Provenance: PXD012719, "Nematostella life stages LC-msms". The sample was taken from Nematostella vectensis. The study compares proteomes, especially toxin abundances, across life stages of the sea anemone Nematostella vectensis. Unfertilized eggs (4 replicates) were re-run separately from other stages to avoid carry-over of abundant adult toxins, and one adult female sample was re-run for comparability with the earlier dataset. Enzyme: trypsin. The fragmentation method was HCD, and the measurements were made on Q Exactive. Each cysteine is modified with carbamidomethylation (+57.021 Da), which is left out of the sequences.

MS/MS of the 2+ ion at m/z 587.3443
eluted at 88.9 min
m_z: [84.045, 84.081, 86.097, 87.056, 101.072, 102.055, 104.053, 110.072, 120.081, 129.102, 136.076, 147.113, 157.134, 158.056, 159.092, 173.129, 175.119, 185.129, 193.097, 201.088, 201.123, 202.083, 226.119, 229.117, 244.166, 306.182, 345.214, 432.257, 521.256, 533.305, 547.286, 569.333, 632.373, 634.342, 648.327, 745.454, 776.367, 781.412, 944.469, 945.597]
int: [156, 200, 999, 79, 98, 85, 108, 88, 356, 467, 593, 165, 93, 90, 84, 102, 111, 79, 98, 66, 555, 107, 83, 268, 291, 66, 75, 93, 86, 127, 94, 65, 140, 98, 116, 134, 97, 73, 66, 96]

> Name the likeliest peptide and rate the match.
VESLLVSAISR (0.99)

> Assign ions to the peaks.
84.05 is Imm-E-H2O, 86.10 is Imm-L/I, 102.06 is Imm-E, 175.12 is y1, 201.12 is a2, 229.12 is b2, 533.31 is y5, 632.37 is y6, 745.45 is y7
Likely also present: DIYFITGESK (2+), giving 147.11 is y1, 521.26 is y5, 634.34 is y6, 781.41 is y7, 944.47 is y8